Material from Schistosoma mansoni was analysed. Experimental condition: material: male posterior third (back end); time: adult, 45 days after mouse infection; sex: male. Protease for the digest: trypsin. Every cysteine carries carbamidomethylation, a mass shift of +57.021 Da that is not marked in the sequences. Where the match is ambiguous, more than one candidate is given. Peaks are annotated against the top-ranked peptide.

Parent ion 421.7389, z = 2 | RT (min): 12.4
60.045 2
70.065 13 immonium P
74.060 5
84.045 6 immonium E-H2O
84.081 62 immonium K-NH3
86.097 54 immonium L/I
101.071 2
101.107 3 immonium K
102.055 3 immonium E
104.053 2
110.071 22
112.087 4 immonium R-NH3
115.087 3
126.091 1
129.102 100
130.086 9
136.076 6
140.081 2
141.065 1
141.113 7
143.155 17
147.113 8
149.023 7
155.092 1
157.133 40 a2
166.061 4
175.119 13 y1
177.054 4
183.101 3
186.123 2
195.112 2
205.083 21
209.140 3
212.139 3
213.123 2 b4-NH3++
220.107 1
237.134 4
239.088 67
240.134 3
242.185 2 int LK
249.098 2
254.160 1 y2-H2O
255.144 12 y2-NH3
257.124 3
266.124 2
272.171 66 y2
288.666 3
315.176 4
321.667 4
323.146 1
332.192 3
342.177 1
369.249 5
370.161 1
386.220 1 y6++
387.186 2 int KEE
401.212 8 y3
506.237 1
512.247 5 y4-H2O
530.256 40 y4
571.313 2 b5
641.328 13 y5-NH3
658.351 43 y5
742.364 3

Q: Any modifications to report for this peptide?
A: Nope.

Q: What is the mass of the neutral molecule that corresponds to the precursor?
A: 841.463 Da, i.e. (m/z − 1.00728) × 2.

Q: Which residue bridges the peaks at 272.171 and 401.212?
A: A difference of 129.041 is observed; it matches glutamate (E), residue mass 129.043.

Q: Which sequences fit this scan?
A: ALKEEPR
P(correct): 99%